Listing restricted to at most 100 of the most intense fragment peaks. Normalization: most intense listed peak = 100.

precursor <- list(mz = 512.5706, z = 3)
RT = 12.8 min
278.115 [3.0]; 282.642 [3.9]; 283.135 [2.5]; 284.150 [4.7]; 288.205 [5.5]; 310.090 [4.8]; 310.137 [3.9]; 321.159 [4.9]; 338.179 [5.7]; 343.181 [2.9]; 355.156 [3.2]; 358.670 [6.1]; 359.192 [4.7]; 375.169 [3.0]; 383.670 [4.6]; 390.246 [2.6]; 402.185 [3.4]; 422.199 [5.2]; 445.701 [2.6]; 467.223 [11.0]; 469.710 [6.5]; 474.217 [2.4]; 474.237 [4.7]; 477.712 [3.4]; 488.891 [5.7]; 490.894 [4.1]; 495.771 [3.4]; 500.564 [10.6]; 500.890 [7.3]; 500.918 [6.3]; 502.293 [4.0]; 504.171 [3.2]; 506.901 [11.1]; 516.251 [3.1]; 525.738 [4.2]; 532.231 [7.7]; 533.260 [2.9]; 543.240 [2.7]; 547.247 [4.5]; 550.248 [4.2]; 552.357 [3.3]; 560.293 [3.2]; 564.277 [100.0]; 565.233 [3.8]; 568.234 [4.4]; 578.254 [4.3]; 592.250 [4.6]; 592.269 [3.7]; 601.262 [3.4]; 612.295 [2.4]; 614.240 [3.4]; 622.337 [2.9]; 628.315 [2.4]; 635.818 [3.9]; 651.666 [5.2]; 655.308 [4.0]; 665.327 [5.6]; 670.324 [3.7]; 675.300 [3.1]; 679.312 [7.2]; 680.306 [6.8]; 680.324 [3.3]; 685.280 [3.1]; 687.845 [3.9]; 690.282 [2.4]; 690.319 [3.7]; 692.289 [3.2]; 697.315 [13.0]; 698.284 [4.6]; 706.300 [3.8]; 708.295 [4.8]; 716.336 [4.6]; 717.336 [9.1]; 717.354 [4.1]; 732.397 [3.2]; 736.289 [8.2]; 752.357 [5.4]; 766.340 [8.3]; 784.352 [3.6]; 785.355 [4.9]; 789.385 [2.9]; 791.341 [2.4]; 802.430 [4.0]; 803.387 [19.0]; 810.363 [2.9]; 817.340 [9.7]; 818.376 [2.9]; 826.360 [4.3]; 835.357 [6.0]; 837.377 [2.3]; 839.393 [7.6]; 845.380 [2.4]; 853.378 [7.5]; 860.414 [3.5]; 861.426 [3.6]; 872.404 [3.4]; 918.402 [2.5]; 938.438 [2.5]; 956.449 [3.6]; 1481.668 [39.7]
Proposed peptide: EKEYFSSTPEYR [very strong]
Mods: none; Mass error: -2.6 ppm; Intensity explained: 37%; Cleavages seen: 7 of 11; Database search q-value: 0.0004; Measured neutral mass: 1534.690 Da
Marked peaks: 564.277 [y(4)] | 697.315 [b(5)] | 506.901 [p-NH3³⁺] | 467.223 [y(3)] | 766.340 [b(6)-H2O] | 532.231 [b(4)-H2O] | 839.393 [y(7)] | 853.378 [b(7)-H2O] | 679.312 [b(5)-H2O] | 338.179 [y(2)] | 665.327 [y(5)] | 752.357 [y(6)] | 321.159 [y(2)-NH3] | 359.192 [a(3)] | 383.670 [b(6)-H2O²⁺] | 547.247 [y(4)-NH3] | 550.248 [b(4)] | 282.642 [y(4)²⁺] | 784.352 [b(6)] | 477.712 [b(8)-H2O²⁺]

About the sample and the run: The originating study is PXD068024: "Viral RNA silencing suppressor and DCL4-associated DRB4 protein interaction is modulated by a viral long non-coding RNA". The sample was taken from Nicotiana benthamiana. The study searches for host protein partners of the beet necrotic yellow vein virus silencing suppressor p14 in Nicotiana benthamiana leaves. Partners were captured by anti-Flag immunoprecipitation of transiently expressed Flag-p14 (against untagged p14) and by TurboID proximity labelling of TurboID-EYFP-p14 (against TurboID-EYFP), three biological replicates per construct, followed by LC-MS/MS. Conditions of this sample: material: leaf; treatment: TurboID-EYFP-p14 (bait); extract: streptavidin enrichment of biotinylated proteins; dose: 200 µM biotin; time: 40 h post-infiltration plus 6 h biotin; method: timsTOF Pro 2, DDA. Enzyme used for proteolysis: trypsin.